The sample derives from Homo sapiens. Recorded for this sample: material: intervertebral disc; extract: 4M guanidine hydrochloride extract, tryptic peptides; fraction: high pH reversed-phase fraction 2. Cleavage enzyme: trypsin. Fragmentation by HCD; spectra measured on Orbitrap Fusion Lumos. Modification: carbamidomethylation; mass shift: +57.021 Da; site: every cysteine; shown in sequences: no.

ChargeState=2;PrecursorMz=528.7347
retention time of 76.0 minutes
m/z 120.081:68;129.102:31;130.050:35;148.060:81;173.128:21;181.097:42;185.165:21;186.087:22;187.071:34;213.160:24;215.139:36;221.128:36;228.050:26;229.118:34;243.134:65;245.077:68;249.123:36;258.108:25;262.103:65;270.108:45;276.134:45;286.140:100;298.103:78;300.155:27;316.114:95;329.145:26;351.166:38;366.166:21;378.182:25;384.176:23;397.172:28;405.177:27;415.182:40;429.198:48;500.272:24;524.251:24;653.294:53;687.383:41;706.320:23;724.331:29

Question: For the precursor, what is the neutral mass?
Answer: Taking the proton mass 1.00728 off the m/z and then multiplying by 2 gives 1055.455 Da.

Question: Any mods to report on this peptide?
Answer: The answer is no.

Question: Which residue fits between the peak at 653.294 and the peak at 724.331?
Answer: Observed difference: 71.037. Matching residue: alanine (A). Residue mass: 71.037.

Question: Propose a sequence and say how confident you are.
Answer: FTFQEAANE, 99%

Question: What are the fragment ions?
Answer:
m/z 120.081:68 immonium F;129.102:31 none;130.050:35 y1-H2O;148.060:81 y1;173.128:21 none;181.097:42 none;185.165:21 none;186.087:22 none;187.071:34 none;213.160:24 none;215.139:36 none;221.128:36 a2;228.050:26 none;229.118:34 none;243.134:65 none;245.077:68 y2-NH3;249.123:36 b2;258.108:25 none;262.103:65 y2;270.108:45 none;276.134:45 none;286.140:100 none;298.103:78 none;300.155:27 none;316.114:95 y3-NH3;329.145:26 int(QEA);351.166:38 none;366.166:21 none;378.182:25 b3-H2O;384.176:23 none;397.172:28 none;405.177:27 int(FQE);415.182:40 none;429.198:48 none;500.272:24 none;524.251:24 b4;653.294:53 b5;687.383:41 none;706.320:23 b6-H2O;724.331:29 b6

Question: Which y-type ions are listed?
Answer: y1 and y2.

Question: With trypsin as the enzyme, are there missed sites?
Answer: None were missed.